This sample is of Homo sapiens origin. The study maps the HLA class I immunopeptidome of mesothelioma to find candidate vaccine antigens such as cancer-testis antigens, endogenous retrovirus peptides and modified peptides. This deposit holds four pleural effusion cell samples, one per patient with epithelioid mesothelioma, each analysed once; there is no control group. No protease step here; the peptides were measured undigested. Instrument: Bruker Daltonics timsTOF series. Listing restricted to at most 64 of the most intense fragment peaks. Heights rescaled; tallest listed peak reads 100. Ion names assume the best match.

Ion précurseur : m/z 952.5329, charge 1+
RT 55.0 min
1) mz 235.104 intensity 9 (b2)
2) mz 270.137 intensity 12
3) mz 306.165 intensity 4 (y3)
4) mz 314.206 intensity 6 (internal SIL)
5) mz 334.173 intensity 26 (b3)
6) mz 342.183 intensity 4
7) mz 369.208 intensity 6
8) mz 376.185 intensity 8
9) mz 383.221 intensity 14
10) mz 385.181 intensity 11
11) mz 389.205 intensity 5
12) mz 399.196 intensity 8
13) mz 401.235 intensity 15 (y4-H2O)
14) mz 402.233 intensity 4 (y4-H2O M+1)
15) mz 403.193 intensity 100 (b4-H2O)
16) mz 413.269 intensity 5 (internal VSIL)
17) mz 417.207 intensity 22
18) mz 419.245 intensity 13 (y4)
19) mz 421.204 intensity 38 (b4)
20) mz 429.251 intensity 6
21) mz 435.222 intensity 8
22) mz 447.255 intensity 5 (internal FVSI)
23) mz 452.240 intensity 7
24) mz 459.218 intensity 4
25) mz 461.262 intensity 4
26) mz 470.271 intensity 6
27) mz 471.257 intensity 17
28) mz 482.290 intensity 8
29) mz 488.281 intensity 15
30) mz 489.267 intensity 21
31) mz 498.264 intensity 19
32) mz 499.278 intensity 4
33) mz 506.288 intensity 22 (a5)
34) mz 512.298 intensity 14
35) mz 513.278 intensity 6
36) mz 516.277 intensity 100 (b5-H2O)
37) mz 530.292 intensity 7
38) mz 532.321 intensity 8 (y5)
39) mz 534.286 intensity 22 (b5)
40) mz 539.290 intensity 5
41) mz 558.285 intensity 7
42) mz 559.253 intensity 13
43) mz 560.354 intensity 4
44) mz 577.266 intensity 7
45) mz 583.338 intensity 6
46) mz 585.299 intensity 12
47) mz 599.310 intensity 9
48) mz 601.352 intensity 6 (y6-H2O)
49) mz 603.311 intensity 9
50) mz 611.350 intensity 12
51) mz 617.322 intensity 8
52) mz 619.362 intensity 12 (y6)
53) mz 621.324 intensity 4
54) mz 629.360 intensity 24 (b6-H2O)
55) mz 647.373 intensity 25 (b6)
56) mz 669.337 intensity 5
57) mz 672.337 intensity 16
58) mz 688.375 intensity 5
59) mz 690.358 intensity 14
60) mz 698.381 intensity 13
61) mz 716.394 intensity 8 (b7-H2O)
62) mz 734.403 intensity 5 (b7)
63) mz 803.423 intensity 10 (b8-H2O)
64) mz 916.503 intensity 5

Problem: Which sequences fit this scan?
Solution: SFVSILSSL (confident)

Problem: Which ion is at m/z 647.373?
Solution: Assignment for m/z 647.373: b6, i.e. the first 6 residues (SFVSIL), charge 1+.

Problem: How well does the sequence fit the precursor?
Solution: -2.2 ppm, based on a calculated m/z of 952.5350.